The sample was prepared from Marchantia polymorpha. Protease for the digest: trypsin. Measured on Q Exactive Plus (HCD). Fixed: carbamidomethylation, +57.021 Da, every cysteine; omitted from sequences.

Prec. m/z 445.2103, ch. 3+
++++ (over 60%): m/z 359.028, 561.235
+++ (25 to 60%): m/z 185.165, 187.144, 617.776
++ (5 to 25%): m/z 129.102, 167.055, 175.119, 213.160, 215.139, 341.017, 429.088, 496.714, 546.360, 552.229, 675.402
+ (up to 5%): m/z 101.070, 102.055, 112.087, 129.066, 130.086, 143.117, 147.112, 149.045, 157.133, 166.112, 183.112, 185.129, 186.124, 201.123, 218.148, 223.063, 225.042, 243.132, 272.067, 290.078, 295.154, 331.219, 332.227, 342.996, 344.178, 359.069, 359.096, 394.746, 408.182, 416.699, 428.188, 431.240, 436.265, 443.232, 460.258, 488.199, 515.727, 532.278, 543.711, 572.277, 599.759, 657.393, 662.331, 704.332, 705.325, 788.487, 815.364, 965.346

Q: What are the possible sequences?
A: VIECNEEERR, probability 99%

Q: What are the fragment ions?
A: 175.119 is y(1); 331.219 is y(2); 166.112 is y(2)^2; 460.258 is y(3); 295.154 is y(4)^2; 416.699 is y(6)^2; 496.714 is y(7)^2; 561.235 is y(8)^2; 617.776 is y(9)^2; 213.160 is b(2); 443.232 is y(3)-NH3; 572.277 is y(4)-NH3; 815.364 is y(6)-NH3; 408.182 is y(6)-NH3^2; 488.199 is y(7)-NH3^2; 552.229 is y(8)-H2O^2; 185.165 is a(2); 102.055 is Imm-E; 112.087 is Imm-R-NH3

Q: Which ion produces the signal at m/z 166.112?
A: The m/z 166.112 peak is y(2)^2, meaning the last 2 residues (RR), charge 2+.

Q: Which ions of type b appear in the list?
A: b2.

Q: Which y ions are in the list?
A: y1, y2, y3, y4, y6, y7, y8 and y9.

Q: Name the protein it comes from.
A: S1 motif domain-containing protein (AXG93_2402s1110, A0A176VUF8), residues 207 to 216; it is shared, with other genes numbering 1.